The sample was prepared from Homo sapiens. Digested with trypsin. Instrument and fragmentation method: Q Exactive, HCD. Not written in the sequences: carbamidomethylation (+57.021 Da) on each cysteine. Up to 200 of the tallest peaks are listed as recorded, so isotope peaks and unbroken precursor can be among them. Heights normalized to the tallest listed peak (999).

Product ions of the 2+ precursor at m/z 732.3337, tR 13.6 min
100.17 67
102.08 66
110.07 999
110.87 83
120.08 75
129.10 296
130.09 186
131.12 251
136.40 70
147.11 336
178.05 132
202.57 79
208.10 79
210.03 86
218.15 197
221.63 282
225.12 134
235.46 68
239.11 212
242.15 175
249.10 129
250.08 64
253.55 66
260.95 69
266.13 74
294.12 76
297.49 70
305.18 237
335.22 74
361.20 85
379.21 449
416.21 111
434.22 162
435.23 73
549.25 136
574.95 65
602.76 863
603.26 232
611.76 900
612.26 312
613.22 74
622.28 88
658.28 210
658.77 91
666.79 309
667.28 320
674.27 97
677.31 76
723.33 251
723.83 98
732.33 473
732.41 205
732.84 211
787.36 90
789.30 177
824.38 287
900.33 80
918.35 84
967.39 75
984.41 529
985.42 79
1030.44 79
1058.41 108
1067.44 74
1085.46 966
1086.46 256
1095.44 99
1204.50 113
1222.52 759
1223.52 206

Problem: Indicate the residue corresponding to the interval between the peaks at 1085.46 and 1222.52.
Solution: Difference 137.06, in line with histidine (H) (residue mass 137.06).

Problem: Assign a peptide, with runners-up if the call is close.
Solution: IQHTCFQDESAK 99%

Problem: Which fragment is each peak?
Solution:
147.11  y1
218.15  y2
305.18  y3
434.22  y4
549.25  y5
677.31  y6
824.38  y7
984.41  y8
1085.46  y9
1222.52  y10
611.76  y10++
242.15  b2
379.21  b3
787.36  b6
1030.44  b8
129.10  y1-H2O
130.09  y1-NH3
416.21  y4-H2O
967.39  y8-NH3
1067.44  y9-H2O
1204.50  y10-H2O
602.76  y10-H2O++
666.79  y11-H2O++
667.28  y11-NH3++
225.12  b2-NH3
361.20  b3-H2O
723.33  parent-H2O++
732.33  parent++
239.11  internal-HT
266.13  internal-QH
110.07  immonium H
120.08  immonium F
435.23  y4 isotope
603.26  y10-H2O++ isotope
612.26  y10++ isotope
723.83  parent-H2O++ isotope
732.84  parent++ isotope
985.42  y8 isotope
1086.46  y9 isotope
1223.52  y10 isotope